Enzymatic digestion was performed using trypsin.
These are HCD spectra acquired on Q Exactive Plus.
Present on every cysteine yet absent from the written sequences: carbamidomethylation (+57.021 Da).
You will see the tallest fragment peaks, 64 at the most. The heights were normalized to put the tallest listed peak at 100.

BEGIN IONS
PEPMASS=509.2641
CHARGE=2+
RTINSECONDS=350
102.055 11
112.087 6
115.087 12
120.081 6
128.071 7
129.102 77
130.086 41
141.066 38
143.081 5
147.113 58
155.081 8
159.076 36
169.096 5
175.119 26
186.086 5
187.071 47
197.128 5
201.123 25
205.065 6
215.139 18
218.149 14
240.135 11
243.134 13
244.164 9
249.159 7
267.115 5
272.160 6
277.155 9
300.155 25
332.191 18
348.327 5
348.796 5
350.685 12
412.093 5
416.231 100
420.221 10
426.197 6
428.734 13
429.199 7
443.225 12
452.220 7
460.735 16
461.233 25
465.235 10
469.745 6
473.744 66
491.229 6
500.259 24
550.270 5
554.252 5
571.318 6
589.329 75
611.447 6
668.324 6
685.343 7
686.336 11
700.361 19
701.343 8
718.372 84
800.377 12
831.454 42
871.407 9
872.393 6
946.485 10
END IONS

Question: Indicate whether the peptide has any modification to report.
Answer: No modifications to list.

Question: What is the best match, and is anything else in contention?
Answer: ADLEKENAK
Chance of being right: 99%

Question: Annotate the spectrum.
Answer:
147.113  y1
218.149  y2
332.191  y3
461.233  y4
589.329  y5
718.372  y6
831.454  y7
416.231  y7(2+)
946.485  y8
473.744  y8(2+)
187.071  b2
300.155  b3
429.199  b4
686.336  b6
800.377  b7
871.407  b8
129.102  y1-H2O
130.086  y1-NH3
201.123  y2-NH3
443.225  y4-H2O
571.318  y5-H2O
700.361  y6-H2O
701.343  y6-NH3
350.685  y6-H2O(2+)
465.235  y8-NH3(2+)
668.324  b6-H2O
159.076  a2
272.160  a3
500.259  parent-H2O(2+)
186.086  NA internal
215.139  LE-CO internal
243.134  LE internal
102.055  imm. E

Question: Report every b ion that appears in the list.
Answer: b2, b3, b4, b6, b7 and b8.